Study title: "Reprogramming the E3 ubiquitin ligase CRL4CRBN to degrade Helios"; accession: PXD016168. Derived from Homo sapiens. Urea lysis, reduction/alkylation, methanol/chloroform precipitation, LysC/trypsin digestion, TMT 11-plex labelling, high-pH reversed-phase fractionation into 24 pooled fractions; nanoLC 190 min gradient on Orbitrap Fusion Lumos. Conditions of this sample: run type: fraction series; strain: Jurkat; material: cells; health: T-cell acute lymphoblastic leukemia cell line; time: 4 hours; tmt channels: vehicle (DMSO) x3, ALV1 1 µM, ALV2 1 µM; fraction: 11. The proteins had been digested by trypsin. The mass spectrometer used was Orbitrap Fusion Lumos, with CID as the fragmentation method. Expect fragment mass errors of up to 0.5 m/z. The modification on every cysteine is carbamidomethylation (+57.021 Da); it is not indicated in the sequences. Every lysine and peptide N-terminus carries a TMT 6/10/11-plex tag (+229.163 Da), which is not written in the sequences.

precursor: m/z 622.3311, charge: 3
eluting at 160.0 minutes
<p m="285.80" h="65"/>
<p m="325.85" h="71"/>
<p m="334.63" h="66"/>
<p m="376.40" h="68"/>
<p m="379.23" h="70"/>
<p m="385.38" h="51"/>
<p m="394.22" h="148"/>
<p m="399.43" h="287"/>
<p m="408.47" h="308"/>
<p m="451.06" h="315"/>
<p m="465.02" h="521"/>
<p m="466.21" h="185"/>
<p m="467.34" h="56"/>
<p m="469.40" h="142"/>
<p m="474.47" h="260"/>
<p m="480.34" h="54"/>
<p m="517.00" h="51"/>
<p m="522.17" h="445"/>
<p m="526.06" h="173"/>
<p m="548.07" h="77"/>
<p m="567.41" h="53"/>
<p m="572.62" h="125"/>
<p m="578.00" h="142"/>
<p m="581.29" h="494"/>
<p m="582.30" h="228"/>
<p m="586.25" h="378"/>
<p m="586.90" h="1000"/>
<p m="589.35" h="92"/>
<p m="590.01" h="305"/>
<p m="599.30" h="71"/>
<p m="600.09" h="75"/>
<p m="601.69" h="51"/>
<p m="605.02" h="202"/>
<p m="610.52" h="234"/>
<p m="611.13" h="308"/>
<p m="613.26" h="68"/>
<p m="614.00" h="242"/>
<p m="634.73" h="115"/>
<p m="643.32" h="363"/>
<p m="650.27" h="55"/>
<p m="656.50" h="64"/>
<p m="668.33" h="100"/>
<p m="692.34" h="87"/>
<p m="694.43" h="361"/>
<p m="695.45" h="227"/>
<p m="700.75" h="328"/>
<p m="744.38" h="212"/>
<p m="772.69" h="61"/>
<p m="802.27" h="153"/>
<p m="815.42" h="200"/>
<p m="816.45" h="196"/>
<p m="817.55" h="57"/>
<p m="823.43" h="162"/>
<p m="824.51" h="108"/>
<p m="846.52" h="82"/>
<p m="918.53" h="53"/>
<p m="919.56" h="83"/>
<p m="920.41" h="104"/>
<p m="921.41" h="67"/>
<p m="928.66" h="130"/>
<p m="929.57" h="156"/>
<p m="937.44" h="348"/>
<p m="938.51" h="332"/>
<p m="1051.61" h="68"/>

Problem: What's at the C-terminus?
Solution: R = arginine.

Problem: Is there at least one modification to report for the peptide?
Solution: No.

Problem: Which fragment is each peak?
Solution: 379.23: y3, 466.21: y4, 581.29: y5, 694.43: y6, 823.43: y7, 937.44: y8, 469.40: y8^2, 526.06: y9^2, 599.30: y10^2, 480.34: b2, 567.41: b3, 668.33: b4, 334.63: b4^2, 815.42: b5, 408.47: b5^2, 928.66: b6, 465.02: b6^2, 522.17: b7^2, 586.25: b8^2, 643.32: b9^2, 700.75: b10^2, 744.38: b11^2, 772.69: b12^2, 920.41: y8-NH3, 467.34: y4 isotope, 582.30: y5 isotope, 824.51: y7 isotope, 921.41: y8-NH3 isotope

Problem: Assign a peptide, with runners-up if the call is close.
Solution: HISTFINELDSGFR, probability 0.99